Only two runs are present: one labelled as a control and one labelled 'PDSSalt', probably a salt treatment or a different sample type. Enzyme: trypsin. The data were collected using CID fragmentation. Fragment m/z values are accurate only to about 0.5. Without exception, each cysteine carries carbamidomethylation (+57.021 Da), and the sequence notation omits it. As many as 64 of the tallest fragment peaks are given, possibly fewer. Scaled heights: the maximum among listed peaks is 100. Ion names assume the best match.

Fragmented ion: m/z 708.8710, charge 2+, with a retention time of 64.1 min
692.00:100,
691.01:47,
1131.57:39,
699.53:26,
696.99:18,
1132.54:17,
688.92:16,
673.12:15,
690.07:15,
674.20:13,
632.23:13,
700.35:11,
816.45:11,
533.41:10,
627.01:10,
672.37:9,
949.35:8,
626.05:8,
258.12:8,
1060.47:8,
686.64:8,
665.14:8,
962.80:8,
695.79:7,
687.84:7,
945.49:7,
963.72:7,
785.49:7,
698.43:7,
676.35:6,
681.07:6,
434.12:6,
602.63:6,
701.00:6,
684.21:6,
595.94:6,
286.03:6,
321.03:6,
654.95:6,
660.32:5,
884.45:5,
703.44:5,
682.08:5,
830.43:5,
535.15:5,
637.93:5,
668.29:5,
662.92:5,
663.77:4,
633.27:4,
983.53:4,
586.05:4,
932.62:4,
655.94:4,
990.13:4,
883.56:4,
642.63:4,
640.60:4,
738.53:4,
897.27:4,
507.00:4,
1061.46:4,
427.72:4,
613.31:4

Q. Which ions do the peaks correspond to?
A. y4 at 434.12, y5 +V at 533.41, y6 +V at 632.23, y7 +A at 703.44, y8 +L at 816.45, y9 +E at 945.49, y10 +D at 1060.47, y11 +A at 1131.57, b2 +WV at 286.03, b7 at 785.49, b8 +V at 884.45, b9 +V at 983.53, a2 at 258.12, y6 isotope at 633.27, y10 isotope at 1061.46, y11 isotope at 1132.54

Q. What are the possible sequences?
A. {"WVADELAVVAESK": "99%"}

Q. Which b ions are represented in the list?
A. b2, b7, b8 and b9.

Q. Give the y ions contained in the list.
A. y4, y5, y6, y7, y8, y9, y10 and y11.